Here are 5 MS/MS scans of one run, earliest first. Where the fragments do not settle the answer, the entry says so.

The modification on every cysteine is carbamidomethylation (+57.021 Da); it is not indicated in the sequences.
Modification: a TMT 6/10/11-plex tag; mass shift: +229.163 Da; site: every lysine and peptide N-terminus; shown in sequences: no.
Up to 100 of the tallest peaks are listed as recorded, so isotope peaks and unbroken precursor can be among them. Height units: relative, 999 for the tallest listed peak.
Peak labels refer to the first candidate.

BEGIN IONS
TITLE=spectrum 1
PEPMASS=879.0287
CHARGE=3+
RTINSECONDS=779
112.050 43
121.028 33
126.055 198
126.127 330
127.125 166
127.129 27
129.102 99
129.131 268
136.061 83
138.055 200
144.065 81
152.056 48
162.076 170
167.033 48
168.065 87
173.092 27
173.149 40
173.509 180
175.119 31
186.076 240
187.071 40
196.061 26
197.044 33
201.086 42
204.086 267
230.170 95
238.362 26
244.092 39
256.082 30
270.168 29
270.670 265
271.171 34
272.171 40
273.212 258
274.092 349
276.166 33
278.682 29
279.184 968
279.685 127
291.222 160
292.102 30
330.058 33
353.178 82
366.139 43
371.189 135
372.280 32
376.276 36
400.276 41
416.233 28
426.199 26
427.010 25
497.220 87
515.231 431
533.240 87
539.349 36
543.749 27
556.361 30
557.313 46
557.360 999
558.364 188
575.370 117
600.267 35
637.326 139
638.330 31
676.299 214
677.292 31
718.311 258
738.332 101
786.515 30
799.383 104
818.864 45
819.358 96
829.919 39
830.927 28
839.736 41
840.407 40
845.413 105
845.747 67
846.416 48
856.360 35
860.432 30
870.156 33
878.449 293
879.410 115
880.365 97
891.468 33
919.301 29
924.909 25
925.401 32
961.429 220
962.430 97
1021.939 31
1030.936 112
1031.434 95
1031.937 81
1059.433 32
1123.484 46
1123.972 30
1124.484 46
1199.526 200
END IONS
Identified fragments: no assignments
Possible sequences: unknown

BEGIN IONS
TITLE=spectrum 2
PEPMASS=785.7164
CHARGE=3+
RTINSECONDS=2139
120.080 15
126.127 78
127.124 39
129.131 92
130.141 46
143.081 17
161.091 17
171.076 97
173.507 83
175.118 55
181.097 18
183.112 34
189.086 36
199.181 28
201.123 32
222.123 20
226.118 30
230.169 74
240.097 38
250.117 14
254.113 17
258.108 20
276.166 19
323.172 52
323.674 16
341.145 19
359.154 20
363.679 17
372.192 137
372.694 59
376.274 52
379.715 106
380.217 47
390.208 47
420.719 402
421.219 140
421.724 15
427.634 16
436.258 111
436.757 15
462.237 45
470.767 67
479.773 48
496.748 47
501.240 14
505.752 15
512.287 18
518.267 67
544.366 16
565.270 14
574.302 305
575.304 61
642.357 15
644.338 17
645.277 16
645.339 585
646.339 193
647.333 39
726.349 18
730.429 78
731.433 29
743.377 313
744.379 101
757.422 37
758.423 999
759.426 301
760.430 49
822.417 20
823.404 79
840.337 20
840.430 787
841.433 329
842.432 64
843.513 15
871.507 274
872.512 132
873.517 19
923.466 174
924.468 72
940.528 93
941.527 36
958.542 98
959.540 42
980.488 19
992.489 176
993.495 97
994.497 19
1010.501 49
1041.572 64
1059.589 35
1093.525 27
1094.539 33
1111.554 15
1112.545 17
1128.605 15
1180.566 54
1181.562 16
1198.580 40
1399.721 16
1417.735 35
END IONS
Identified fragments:
126.127: reporter ion
127.124: reporter ion
129.131: reporter ion
130.141: reporter ion
161.091: int(ST-28)
171.076: int(ST-18)
175.118: y1
183.112: int(LS-18)
189.086: int(ST)
201.123: int(LS)
226.118: int(PQ)
230.169: whole tag
276.166: y2
323.172: int(PPQ)
363.679: y6-17^2+
372.192: y6^2+
372.694: y6^2+ isotope
390.208: y3
420.719: y7^2+
421.219: y7^2+ isotope
421.724: y7^2+ 2nd isotope
462.237: y8-98^2+
501.240: y4-17
505.752: y9-98^2+
518.267: y4
565.270: int(PPQQN)
574.302: b4
575.304: b4 isotope
645.339: b5
646.339: b5 isotope
726.349: y6-17
730.429: a6
731.433: a6 isotope
743.377: y6
744.379: y6 isotope
758.423: b6
759.426: b6 isotope
760.430: b6 2nd isotope
822.417: y7-18
823.404: y7-17
840.430: y7
841.433: y7 isotope
842.432: y7 2nd isotope
843.513: a7
871.507: b7
872.512: b7 isotope
873.517: b7 2nd isotope
923.466: y8-98
924.468: y8-98 isotope
940.528: b8-18
941.527: b8-18 isotope
958.542: b8
959.540: b8 isotope
1010.501: y9-98
1041.572: b9-18
1059.589: b9
1111.554: y10-98
1128.605: b10-18
1198.580: y11-98
1417.735: b13-98
Possible sequences:
- AGTDALLSTSTST(+79.97)PPQQNTR - probable, 95%

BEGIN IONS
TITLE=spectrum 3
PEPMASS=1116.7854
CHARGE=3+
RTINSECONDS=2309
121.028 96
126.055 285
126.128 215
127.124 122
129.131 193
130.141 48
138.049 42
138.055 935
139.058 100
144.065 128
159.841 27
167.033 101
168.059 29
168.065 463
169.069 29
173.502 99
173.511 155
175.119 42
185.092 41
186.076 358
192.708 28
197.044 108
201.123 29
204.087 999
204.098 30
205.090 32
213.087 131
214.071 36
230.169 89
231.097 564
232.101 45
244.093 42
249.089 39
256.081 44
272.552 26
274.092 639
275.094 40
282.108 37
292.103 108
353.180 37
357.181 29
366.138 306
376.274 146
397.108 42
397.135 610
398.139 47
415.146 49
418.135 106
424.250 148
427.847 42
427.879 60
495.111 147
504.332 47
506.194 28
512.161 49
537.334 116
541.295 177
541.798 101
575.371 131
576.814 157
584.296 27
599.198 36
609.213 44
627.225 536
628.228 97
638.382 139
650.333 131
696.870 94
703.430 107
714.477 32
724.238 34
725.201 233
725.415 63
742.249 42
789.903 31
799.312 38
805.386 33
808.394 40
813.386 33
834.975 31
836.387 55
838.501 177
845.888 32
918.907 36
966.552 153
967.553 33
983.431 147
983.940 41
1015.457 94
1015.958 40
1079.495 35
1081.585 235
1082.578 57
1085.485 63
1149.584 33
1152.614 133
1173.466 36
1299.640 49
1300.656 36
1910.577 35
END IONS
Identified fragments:
126.128: reporter ion
127.124: reporter ion
129.131: reporter ion
130.141: reporter ion
213.087: y2-18
230.169: whole tag
231.097: y2
232.101: y2 isotope
415.146: y4-98
424.250: b2
495.111: y4-18
506.194: int(TM(+15.99)EQ)
537.334: b3
541.295: b8^2+
541.798: b8^2+ isotope
576.814: b9^2+
627.225: y6-98
628.228: y6-98 isotope
638.382: b4
650.333: b10^2+
725.201: y6
725.415: b5
742.249: y7-98
836.387: b13-18^2+
838.501: b6
918.907: b14^2+
966.552: b7
967.553: b7 isotope
983.431: b15^2+
983.940: b15^2+ isotope
1081.585: b8
1152.614: b9
Possible sequences:
- GHLTSLQDAM(+15.99)CETM(+15.99)EQQLSSDPDS(+79.97)DPD - confident, 99%

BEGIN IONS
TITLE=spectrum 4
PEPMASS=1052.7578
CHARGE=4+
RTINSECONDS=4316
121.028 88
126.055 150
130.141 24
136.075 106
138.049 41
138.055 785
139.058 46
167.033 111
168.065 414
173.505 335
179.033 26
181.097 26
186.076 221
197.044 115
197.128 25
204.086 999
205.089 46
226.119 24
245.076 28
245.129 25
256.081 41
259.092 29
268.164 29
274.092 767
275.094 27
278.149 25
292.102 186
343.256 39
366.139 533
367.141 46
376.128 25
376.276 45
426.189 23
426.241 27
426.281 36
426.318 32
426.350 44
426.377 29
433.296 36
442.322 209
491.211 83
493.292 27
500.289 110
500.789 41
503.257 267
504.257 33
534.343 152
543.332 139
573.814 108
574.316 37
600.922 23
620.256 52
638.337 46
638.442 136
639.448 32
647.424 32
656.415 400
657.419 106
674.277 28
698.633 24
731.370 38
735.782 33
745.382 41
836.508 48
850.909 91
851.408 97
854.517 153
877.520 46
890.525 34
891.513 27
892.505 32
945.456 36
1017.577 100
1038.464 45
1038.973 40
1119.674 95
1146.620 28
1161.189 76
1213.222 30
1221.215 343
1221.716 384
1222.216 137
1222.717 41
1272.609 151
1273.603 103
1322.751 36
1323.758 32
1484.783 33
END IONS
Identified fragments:
130.141: reporter ion
136.075: immonium Y
503.257: y5
504.257: y5 isotope
543.332: b3
656.415: b4
657.419: b4 isotope
745.382: y7
836.508: b6-18
850.909: y16^2+
851.408: y16^2+ isotope
854.517: b6
945.456: y9
1017.577: b7
1038.464: y19^2+
1038.973: y19^2+ isotope
1146.620: b8
1272.609: y12
1273.603: y12 isotope
Possible sequences:
- VVDIPTYEEAVSFPVAEGPPT(+79.97)PPAYPTEEALEPSGSR - likely, 65%
- VVDIPTYEEAVSFPVAEGPPTPPAY(+79.97)PTEEALEPSGSR - unlikely, 15%
- VVDIPTYEEAVS(+79.97)FPVAEGPPTPPAYPTEEALEPSGSR - unlikely, 10%
The doubt is over which residue is modified.

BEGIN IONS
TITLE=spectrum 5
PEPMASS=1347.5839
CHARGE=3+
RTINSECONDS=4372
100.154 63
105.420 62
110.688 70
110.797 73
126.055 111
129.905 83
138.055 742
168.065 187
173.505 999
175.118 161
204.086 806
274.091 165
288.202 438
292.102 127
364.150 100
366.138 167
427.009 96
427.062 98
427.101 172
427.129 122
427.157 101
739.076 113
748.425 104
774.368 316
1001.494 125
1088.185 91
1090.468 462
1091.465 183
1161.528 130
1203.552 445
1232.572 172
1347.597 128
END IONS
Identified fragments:
175.118: y1
288.202: y2
364.150: int(SEF)
774.368: y6
1001.494: y8
1090.468: b7
1091.465: b7 isotope
1161.528: y9
1203.552: b8
1232.572: y10
Possible sequences:
- TQEDEEEISTS(+79.97)PGVSEFVSDAFDACNLNQEDLR - possible, 55%
- TQEDEEEISTSPGVSEFVS(+79.97)DAFDACNLNQEDLR - unlikely, 10%
- TQEDEEEISTSPGVS(+79.97)EFVSDAFDACNLNQEDLR - unlikely, 10%
- TQEDEEEIST(+79.97)SPGVSEFVSDAFDACNLNQEDLR - unlikely, 5%
The doubt is over which residue is modified.

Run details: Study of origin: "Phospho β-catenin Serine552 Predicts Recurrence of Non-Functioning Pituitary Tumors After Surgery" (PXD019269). Sample source (organism): Homo sapiens. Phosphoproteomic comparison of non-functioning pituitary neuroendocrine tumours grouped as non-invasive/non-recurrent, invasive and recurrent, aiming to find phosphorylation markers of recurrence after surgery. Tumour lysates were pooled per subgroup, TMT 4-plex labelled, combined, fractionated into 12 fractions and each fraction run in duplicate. Experimental condition: material: pituitary tumour tissue; clinical group: non-functioning pituitary tumour; extract: TiO2 phosphopeptide enrichment; tmt channels: non-invasive/non-recurrent (126), invasive (127, 129), recurrent (130); fraction: bRPLC fraction 11. Digestion protease: trypsin. Setup: LTQ Orbitrap, HCD.